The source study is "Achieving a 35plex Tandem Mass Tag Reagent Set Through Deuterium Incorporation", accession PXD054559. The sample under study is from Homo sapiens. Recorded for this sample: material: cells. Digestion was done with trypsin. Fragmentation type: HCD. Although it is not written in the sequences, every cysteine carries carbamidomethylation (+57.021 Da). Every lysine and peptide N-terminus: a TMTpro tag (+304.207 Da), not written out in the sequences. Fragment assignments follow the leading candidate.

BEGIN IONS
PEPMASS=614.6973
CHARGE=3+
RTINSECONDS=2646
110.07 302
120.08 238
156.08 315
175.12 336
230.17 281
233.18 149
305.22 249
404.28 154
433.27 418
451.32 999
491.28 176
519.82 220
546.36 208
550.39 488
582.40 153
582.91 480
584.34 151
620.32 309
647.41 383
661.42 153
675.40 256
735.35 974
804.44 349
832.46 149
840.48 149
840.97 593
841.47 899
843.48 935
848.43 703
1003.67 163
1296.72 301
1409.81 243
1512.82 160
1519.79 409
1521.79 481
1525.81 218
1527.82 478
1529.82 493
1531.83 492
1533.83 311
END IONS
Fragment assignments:
120.08  Imm-F
175.12  y1+
305.22  tag ion
433.27  b1+
519.82  y6++
546.36  b2+
584.34  y7++
647.41  a3+
675.40  b3+
804.44  b4+
1296.72  y8+
1409.81  y9+
Sequence: QIEEFNIGKR (confidence 99%)
Chemical formula: C70[13C]14H138N18[15N]4O23 | Precursor mass error: +2.4 ppm | Explained intensity: 22% | Backbone bonds with an ion: 5 of 9 | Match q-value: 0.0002 | Protein: Small ribosomal subunit protein uS9m (MRPS9, P82933) | Location: 77-86 | Taxon: Homo sapiens | Neutral mass: 1841.070 Da | Stretches of unproven order: F5-K9